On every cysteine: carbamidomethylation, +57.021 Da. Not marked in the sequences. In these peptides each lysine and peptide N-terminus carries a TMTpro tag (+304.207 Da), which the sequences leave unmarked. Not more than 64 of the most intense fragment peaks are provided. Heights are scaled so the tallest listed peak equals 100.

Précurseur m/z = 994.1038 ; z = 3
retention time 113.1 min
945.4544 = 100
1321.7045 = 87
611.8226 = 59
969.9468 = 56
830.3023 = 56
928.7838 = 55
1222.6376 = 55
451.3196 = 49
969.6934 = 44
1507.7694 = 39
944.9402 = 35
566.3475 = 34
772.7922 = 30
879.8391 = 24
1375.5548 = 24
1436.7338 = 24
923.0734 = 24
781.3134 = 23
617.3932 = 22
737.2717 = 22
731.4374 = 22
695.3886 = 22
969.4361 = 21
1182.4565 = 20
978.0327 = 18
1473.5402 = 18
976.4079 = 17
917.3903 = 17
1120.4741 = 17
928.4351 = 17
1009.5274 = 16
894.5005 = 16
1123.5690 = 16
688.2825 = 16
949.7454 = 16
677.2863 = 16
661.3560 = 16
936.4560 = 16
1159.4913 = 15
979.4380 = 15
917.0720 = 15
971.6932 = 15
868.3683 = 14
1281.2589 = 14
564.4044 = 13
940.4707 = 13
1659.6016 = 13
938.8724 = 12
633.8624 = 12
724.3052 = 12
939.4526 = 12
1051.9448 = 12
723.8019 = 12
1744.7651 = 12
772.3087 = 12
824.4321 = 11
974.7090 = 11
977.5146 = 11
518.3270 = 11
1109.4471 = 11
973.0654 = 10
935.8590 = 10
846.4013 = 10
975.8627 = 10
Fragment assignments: {"451.3196": "y1", "566.3475": "y2", "695.3886": "y3", "824.4321": "y4", "939.4526": "y5", "1120.4741": "y6", "1473.5402": "y9", "737.2717": "y9^2", "772.7922": "y10^2", "1659.6016": "y11", "830.3023": "y11^2", "879.8391": "y12^2", "1182.4565": "y17^2", "518.3270": "b2", "617.3932": "b3", "731.4374": "b4", "894.5005": "b5", "1009.5274": "b6", "1123.5690": "b7", "1222.6376": "b8", "1321.7045": "b9", "1436.7338": "b10", "1507.7694": "b11", "1375.5548": "y9-H3PO4", "688.2825": "y9-H3PO4^2", "723.8019": "y10-H3PO4^2", "781.3134": "y11-H3PO4^2", "724.3052": "y10-H3PO4^2 iso1"}
Call: NVVNYDNVVDAGS[Phospho]ET[Phospho]DEEDK, 99%
Modified residues: phosphorylation on S13 and phosphorylation on T15 | Calculated mass: 2979.2921 Da | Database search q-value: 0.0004 | Taxon: Mus musculus | Precursor neutral mass: 2979.290 Da | Order taken from the database: N1-V2, G12-E14

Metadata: This one is from Mus musculus. Sample details: material: bone marrow-derived macrophages. The protein sample was treated with trypsin for digestion. Instrument: Orbitrap Eclipse (fragmentation by CID).